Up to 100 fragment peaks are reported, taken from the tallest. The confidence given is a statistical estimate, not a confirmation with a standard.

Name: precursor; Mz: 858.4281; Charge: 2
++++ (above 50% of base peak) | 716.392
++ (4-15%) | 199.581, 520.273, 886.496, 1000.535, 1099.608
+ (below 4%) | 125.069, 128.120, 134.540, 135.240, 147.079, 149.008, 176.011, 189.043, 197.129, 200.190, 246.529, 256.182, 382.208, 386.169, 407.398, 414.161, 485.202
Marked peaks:
520.27: y5
716.39: y7 +PV
886.50: y9 +GI
1000.54: y10 +N
1099.61: y11 +V
414.16: b5-NH3
485.20: b6-NH3
197.13: int. PV
382.21: int. NGIP
Candidates:
  AGSTNADVNGIPVGQSTK - fairly high
Formula: C70H118N22O28 | Mass error: -4.0 ppm | Bond coverage: 5 of 17 | Protein: WH2 domain-containing protein (A0A5K4EZQ8) | Residues: 313-330 | Measured neutral mass: 1714.842 Da

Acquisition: Sample origin: Schistosoma mansoni. Sample conditions: material: esophageal fragment of adult worm; time: adult, 45 days after mouse infection. Proteolysis: trypsin. Instrument = Q Exactive HF.